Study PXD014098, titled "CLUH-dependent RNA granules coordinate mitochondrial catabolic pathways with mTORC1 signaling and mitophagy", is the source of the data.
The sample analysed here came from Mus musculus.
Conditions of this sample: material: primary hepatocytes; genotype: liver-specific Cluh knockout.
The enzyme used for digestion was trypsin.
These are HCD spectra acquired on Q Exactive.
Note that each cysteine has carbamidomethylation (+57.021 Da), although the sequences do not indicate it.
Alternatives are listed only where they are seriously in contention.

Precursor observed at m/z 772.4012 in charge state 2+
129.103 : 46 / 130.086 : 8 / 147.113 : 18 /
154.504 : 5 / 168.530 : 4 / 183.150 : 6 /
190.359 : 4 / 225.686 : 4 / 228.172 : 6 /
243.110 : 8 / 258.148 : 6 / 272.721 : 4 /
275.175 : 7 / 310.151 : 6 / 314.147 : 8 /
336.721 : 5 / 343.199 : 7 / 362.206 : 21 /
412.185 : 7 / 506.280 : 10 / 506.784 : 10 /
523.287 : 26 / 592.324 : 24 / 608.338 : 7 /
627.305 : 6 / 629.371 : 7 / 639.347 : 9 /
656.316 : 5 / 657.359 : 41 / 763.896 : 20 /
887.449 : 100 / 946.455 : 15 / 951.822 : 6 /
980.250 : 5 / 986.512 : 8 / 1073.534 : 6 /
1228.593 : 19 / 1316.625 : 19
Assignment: KVDQSVPAN(deam)EISQK (85%)
Modified residues: deamidation on N9
Cleavages seen: 8 of 13
Taxon: Mus musculus
Residues the ladder does not order: K1-V2, P7-I11
Annotated peaks: 129.103 y(1)-H2O; 130.086 y(1)-NH3; 147.113 y(1); 228.172 b(2); 258.148 y(2)-NH3; 275.175 y(2); 343.199 b(3); 362.206 y(3); 639.347 b(6)-H2O; 657.359 b(6); 763.896 precursor-NH3++; 887.449 y(8); 986.512 y(9); 1073.534 y(10); 1316.625 y(12)